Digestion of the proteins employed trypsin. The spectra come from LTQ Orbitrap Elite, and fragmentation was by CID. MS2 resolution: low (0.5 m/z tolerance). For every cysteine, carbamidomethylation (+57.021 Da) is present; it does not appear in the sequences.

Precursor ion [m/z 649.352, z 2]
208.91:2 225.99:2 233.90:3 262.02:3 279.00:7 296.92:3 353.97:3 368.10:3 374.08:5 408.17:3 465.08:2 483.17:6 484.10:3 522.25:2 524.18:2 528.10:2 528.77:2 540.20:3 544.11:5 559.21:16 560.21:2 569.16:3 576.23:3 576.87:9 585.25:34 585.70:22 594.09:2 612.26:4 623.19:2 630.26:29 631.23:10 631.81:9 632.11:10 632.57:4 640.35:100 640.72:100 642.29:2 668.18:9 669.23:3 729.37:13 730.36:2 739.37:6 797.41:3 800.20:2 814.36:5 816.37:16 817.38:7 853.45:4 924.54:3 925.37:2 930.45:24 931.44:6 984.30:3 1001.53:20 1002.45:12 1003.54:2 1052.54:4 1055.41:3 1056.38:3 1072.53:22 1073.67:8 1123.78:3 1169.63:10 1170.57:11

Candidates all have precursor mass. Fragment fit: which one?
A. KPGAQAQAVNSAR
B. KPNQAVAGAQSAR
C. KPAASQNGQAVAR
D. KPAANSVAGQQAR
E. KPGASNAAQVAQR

The answer is D. The matched b and y ions number 9 for A, 7 for B, 11 for C, 19 for D and 8 for E.

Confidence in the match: 0.99
Labelled peaks: b(2) 225.99 | b(4) 368.10 | y(3) 374.08 | y(5) 559.21 | y(5) isotope 560.21 | b(6) 569.16 | y(12)^2 585.25 | y(6)-H2O 612.26 | y(6) 630.26 | y(6) isotope 631.23 | parent-H2O^2 640.72 | y(7) 729.37 | y(7) isotope 730.36 | b(8) 739.37 | y(8) 816.37 | y(8) isotope 817.38 | b(10) 924.54 | y(9) 930.45 | y(9) isotope 931.44 | y(10) 1001.53 | y(10) isotope 1002.45 | b(11) 1052.54 | y(11)-NH3 1055.41 | y(11)-NH3 isotope 1056.38 | y(11) 1072.53 | y(11) isotope 1073.67 | y(12) 1169.63